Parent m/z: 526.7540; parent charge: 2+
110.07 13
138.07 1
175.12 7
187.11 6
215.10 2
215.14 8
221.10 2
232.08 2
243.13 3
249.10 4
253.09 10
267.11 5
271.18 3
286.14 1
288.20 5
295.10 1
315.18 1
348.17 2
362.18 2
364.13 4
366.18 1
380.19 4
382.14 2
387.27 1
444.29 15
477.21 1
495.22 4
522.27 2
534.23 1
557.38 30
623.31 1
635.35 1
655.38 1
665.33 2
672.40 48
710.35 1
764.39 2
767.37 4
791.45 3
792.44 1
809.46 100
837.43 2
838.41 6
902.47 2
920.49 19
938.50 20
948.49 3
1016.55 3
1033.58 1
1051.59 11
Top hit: DVAGSGYDLR (0.90)
Chemical formula: C44H69N13O17
Mass error: +0.0 ppm
Bonds covered: 6 of 9
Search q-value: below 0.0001
Peak labels:
175.12 → y(1)
187.11 → a(2)
215.10 → b(2)
271.18 → y(2)-NH3
286.14 → b(3)
288.20 → y(2)
623.31 → y(5)
710.35 → y(6)
767.37 → y(7)
838.41 → y(8)

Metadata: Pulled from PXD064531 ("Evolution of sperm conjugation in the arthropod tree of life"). Experimental condition: organism: Cuerna striata; material: spermatostyles (pooled from several males); extract: SDS-PAGE gel slice, in-gel tryptic digest; fraction: gel slice 4. The digestion used trypsin. Analysis was carried out on Orbitrap Fusion Lumos.